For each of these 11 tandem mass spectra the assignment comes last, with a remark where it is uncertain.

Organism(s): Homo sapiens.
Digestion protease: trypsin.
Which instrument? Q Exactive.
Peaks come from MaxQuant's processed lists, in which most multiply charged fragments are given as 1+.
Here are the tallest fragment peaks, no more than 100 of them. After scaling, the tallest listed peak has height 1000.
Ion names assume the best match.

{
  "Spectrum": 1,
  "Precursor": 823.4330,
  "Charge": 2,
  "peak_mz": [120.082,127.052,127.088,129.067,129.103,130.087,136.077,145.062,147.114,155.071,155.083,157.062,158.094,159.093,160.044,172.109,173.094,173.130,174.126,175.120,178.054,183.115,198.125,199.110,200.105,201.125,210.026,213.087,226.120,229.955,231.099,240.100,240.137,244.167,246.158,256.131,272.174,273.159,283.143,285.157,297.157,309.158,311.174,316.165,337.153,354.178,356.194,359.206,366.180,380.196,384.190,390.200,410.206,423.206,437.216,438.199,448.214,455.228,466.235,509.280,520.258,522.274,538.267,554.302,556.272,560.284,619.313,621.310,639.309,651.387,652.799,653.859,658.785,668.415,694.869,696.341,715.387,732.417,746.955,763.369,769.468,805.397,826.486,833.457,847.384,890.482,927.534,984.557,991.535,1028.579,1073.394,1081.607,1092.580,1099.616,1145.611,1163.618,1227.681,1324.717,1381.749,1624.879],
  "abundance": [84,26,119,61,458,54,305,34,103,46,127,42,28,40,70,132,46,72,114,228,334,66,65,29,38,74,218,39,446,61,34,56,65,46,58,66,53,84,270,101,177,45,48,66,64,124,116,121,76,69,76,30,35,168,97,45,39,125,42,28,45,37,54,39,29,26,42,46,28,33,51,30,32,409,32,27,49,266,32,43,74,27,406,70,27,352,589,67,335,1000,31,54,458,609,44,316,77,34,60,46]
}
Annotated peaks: no assignments
Best match: no confident match

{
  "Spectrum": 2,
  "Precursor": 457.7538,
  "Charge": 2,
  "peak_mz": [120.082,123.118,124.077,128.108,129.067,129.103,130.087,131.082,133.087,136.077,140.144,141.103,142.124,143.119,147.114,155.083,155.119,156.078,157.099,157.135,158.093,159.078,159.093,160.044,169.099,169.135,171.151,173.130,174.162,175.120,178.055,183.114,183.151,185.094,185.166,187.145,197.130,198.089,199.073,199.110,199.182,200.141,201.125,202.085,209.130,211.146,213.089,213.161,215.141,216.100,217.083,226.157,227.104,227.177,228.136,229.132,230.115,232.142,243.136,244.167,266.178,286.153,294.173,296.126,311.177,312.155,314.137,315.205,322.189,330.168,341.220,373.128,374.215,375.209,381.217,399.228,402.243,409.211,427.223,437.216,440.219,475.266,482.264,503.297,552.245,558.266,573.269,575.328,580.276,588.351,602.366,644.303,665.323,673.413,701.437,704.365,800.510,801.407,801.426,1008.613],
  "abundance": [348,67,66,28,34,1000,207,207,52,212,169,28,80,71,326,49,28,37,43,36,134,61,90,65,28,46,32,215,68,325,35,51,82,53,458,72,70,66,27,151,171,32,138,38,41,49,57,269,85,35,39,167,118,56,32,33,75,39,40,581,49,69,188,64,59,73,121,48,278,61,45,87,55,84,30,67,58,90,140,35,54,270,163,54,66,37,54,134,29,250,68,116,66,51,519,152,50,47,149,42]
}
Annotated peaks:
129.10: y(1)-H2O
130.09: y(1)-NH3
147.11: y(1)
183.15: a(2)
211.15: b(2)
226.16: y(2)-H2O
244.17: y(2)
375.21: y(3)
399.23: a(4)
409.21: b(4)-H2O
427.22: b(4)
575.33: y(5)
704.37: y(6)
801.43: y(7)
Best match: LPESLMPK
P(correct): 95%
Mods: none

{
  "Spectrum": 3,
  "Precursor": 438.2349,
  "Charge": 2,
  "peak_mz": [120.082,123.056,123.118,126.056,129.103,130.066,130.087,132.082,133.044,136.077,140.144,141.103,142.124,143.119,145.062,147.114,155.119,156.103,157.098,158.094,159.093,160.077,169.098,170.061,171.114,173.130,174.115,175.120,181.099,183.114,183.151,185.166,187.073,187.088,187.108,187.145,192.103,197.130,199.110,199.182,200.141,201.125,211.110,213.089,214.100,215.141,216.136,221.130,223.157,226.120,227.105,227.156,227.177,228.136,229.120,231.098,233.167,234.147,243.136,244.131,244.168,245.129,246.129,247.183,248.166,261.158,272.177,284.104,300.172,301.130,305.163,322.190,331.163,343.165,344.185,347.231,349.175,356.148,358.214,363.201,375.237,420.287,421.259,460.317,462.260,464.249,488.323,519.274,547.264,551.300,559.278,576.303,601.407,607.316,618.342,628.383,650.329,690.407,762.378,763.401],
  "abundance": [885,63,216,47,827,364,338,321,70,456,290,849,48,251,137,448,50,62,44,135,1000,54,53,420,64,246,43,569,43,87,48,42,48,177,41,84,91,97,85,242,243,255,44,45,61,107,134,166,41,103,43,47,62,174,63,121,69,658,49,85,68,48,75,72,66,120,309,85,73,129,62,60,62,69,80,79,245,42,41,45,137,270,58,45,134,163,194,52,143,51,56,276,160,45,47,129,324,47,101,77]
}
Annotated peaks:
129.10: y(1)-H2O
130.09: y(1)-NH3
147.11: y(1)
159.09: immonium W
216.14: y(2)-H2O
234.15: y(2)
272.18: a(2)
300.17: b(2)
331.16: y(3)-H2O
343.17: internal NLD
349.18: y(3)
462.26: y(4)
559.28: y(5)-NH3
576.30: y(5)
762.38: y(6)
Best match: LWNLDSK
P(correct): 95%
Mods: none

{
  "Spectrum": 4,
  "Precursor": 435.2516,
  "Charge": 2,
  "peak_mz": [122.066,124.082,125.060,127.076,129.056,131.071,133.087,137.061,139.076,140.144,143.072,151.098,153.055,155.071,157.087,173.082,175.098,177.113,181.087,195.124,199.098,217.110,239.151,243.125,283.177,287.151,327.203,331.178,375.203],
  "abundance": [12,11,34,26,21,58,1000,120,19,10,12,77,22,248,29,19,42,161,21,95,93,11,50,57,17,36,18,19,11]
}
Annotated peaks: no assignments
Best match: not identified

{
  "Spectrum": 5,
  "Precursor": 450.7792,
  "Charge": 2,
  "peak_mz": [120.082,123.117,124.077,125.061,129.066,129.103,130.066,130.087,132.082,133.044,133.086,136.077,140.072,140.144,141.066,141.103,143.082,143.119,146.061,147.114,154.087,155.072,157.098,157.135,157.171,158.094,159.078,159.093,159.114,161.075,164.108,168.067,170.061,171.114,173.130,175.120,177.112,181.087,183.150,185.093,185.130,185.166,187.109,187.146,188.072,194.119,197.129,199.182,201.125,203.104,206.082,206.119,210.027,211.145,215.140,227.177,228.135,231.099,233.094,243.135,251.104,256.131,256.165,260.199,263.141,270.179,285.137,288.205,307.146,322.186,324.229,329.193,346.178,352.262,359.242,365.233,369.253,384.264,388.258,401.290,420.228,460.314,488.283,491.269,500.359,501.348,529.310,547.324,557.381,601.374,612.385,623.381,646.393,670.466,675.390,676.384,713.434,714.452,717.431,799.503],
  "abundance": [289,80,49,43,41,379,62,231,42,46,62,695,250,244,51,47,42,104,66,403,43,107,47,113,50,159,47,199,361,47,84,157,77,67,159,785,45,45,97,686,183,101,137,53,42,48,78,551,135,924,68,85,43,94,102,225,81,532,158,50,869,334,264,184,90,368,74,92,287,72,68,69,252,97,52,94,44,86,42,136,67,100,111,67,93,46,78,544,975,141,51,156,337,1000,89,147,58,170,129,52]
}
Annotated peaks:
158.09: y(1)-NH3
175.12: y(1)
203.10: a(2)
231.10: b(2)
288.21: y(2)
384.26: y(3)-NH3
401.29: y(3)
500.36: y(4)
557.38: y(5)
670.47: y(6)
799.50: y(7)
Best match: TEIGVLLR
P(correct): 98%
Mods: none

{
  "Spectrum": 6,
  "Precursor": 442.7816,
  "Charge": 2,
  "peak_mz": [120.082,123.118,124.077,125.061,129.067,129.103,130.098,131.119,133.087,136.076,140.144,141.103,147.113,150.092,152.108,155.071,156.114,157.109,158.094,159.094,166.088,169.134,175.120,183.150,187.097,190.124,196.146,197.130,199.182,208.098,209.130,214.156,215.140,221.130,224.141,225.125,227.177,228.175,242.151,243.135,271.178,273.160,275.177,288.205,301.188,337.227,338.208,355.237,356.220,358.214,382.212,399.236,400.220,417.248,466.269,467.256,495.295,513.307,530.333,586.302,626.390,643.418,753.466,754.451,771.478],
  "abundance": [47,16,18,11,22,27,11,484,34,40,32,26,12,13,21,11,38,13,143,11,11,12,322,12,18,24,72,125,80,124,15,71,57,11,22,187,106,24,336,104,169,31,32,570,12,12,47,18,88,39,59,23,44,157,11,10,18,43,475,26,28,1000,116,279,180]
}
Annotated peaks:
157.11: y(1)-H2O
158.09: y(1)-NH3
175.12: y(1)
199.18: internal IL-CO
214.16: a(2)
215.14: internal LE-CO
224.14: b(2)-H2O
225.13: b(2)-NH3
227.18: internal IL
242.15: b(2)
243.14: internal LE
271.18: y(2)-NH3
288.21: y(2)
337.23: b(3)-H2O
338.21: b(3)-NH3
355.24: b(3)
356.22: internal ILE
399.24: y(3)-H2O
400.22: y(3)-NH3
417.25: y(3)
513.31: y(4)-NH3
530.33: y(4)
626.39: y(5)-NH3
643.42: y(5)
753.47: y(6)-H2O
754.45: y(6)-NH3
771.48: y(6)
Best match: LQILELR
P(correct): 90%
Mods: none

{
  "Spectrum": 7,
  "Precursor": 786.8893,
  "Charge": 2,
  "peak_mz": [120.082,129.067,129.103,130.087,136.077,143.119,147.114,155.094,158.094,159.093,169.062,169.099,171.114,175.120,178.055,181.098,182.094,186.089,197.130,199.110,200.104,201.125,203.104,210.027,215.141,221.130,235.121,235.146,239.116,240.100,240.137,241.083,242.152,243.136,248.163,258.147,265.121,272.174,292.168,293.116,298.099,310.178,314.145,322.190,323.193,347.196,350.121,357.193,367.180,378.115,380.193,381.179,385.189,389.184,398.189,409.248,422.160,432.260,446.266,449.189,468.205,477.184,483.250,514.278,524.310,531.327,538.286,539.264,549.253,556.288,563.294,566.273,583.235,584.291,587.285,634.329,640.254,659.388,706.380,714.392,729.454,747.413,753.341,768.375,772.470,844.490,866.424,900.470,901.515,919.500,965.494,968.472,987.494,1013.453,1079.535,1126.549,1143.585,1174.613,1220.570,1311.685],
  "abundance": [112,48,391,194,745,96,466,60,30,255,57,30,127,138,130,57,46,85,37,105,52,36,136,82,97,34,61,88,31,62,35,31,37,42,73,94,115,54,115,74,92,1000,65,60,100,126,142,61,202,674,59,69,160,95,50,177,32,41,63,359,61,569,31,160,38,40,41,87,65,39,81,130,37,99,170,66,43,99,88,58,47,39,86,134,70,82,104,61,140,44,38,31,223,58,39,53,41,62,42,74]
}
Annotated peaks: no assignments
Best match: unknown

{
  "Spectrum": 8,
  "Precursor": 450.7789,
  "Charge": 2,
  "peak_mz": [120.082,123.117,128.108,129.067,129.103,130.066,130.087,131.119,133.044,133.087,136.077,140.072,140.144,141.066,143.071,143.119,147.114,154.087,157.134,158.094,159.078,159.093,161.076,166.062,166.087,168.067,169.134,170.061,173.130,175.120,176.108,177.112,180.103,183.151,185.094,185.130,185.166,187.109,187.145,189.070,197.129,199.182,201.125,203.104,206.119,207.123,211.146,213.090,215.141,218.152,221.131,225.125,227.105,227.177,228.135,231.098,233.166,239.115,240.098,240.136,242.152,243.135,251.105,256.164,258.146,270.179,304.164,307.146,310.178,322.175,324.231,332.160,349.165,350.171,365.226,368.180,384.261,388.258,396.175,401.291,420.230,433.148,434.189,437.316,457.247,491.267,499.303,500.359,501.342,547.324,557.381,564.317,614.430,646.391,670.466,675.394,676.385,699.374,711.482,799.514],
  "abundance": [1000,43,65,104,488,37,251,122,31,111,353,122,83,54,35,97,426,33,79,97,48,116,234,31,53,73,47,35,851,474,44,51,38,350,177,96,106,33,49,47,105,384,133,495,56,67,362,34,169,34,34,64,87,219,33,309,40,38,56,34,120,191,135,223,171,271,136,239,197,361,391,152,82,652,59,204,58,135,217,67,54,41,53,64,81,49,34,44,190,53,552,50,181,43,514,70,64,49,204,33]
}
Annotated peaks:
158.09: y(1)-NH3
175.12: y(1)
203.10: a(2)
213.09: b(2)-H2O
231.10: b(2)
384.26: y(3)-NH3
401.29: y(3)
500.36: y(4)
557.38: y(5)
670.47: y(6)
799.51: y(7)
Best match: TEIGVLLR
P(correct): 95%
Mods: none

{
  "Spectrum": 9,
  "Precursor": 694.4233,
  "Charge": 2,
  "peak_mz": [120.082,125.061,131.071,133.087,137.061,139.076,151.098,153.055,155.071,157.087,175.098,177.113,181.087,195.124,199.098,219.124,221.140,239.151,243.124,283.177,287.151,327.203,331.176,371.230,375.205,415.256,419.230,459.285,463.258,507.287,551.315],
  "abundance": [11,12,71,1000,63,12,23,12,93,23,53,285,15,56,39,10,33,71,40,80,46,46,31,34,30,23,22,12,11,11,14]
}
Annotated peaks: no assignments
Best match: unidentified

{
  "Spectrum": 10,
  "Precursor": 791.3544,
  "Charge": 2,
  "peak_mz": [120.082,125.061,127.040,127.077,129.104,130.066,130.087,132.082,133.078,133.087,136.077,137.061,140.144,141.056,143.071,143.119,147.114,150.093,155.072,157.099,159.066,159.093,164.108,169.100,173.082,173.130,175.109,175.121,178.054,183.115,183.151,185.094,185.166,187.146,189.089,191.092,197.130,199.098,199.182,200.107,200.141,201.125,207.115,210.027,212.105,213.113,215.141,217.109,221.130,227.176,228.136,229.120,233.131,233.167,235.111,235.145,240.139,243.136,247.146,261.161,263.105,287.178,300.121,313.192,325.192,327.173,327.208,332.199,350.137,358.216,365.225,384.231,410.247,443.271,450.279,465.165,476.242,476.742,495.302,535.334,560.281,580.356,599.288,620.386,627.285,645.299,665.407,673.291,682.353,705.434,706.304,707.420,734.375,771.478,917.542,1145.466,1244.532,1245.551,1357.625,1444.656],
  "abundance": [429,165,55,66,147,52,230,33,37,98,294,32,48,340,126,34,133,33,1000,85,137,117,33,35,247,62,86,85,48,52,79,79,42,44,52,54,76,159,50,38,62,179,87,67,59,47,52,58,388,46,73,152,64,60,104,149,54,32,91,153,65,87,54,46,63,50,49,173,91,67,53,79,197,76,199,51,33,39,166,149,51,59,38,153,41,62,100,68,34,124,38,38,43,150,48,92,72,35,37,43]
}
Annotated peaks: no assignments
Best match: no reliable match

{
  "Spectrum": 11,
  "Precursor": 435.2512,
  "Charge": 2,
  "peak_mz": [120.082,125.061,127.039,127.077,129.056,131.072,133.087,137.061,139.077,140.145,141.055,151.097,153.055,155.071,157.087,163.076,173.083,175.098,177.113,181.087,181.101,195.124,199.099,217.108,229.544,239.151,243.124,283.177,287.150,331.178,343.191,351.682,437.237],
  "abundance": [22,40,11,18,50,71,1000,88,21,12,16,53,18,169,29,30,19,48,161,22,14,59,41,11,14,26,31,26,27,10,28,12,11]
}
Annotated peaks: no assignments
Best match: not identified